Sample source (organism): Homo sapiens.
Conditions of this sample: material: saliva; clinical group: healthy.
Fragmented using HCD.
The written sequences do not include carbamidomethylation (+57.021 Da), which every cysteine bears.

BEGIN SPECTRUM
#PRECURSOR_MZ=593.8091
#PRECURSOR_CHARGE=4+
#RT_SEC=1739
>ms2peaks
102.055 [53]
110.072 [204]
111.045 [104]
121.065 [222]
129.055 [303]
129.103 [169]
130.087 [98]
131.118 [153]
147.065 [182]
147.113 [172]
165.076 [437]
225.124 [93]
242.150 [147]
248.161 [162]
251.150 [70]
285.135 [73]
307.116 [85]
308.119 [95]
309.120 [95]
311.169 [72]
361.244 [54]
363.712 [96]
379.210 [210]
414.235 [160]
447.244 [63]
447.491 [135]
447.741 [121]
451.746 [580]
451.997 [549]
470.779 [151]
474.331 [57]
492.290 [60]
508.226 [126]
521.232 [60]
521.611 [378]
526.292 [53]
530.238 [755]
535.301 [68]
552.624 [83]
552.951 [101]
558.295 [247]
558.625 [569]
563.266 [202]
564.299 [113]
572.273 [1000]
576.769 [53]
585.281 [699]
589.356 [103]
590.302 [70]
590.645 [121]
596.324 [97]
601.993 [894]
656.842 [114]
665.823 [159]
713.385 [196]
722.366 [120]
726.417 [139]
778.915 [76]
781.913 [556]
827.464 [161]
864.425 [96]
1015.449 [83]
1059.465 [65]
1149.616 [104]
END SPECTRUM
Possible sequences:
1. [+42.0106]-PDEGKLQHLENELTHDIITK (prob. 99%)
Calculated mass: 2371.2020 Da
Intensity explained: 34%
Protein match: Alpha-1-antitrypsin (SERPINA1, P01009)
Protein positions: 279-298
Taxon: Homo sapiens
Measured neutral mass: 2371.207 Da
Order not fixed by the main ion series: P1-K5, E10-N11
Interpreted peaks: y1+ 147.113 | y2+ 248.161 | y3+ 361.244 | y4+ 474.331 | y5+ 589.356 | y6+ 726.417 | y6++ 363.712 | y7+ 827.464 | y7++ 414.235 | y8++ 470.779 | y9++ 535.301 | y11++ 656.842 | y12++ 713.385 | y13++ 781.913 | y13+++ 521.611 | y14+++ 564.299 | y15+++ 601.993 | b5++ 285.135 | y1-H2O+ 129.103 | y1-NH3+ 130.087 | y9-H2O++ 526.292 | int. LQH 379.210 | immonium E 102.055 | immonium H 110.072